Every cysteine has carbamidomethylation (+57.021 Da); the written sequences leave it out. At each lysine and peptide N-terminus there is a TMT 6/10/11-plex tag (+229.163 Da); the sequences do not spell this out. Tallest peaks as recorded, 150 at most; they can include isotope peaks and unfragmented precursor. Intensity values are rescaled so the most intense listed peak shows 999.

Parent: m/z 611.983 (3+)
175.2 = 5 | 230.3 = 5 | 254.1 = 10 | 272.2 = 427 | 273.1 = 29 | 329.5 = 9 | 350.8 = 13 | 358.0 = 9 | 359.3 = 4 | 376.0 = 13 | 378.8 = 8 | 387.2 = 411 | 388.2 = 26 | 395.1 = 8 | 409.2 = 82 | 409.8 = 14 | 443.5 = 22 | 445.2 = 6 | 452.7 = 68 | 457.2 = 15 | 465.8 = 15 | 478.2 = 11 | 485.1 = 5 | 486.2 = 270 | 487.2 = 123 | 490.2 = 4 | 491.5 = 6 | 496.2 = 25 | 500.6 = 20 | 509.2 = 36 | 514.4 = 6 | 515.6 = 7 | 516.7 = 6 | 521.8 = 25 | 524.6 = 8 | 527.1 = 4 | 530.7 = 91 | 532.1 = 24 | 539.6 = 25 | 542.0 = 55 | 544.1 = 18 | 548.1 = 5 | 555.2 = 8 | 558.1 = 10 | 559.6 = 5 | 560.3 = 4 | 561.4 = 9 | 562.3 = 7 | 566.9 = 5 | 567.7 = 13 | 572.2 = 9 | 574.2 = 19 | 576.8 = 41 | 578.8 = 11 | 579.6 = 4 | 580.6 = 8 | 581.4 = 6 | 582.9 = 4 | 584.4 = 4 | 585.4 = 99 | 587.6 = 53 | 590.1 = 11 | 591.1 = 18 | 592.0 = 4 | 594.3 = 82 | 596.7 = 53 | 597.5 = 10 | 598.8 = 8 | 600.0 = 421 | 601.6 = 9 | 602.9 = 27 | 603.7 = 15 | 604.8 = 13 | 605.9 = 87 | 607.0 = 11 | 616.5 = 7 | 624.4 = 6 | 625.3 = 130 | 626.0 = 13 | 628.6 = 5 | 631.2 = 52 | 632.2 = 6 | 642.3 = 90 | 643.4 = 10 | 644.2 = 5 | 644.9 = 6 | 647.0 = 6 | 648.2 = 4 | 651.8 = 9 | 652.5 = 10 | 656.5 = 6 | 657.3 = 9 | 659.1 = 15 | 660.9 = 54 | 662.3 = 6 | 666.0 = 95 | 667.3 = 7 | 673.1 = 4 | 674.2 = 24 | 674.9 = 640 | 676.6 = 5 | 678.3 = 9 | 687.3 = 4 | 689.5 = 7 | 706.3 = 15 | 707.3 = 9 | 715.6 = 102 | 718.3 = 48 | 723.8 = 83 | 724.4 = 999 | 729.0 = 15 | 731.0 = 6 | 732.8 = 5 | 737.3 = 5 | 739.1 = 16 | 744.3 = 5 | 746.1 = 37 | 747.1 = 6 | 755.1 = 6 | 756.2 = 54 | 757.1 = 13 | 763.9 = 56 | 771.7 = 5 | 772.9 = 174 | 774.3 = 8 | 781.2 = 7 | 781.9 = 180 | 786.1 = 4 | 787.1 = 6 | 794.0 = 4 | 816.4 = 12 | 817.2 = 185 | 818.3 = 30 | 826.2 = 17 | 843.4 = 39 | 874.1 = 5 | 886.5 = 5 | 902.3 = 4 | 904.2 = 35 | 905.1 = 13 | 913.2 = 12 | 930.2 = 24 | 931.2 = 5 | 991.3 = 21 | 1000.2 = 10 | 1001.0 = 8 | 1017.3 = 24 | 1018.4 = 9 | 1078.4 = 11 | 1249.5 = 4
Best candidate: VNMSGVSSSNGVVDPR
ID confidence: 99%
Other possibilities: none
PTMs: only the fixed ones
What each peak is:
- 272.2: y2
- 387.2: y3
- 486.2: y4
- 585.4: y5
- 642.3: y6
- 756.2: y7
- 843.4: y8
- 1017.3: y10
- 509.2: y10^2
- 718.3: b5
- 817.2: b6
- 409.2: b6^2
- 991.3: b8
- 496.2: b8^2
- 539.6: b9^2
- 596.7: b10^2
- 674.9: b12^2
- 724.4: b13^2
- 781.9: b14^2
- 530.7: b9-H2O^2
- 666.0: b12-H2O^2
- 715.6: b13-H2O^2
- 772.9: b14-H2O^2
- 625.3: b11^2 or y6-NH3
- 605.9: p-H2O^3
- 388.2: y3 iso1
- 643.4: y6 iso1
- 757.1: y7 iso1
- 818.3: b6 iso1
- 1018.4: y10 iso1

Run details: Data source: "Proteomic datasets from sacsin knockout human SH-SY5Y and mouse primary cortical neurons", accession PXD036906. Species: Mus musculus. Proteolysis was carried out with trypsin. The experiment used CID for fragmentation. Fragments were measured at unit resolution, so match them within 0.5 m/z.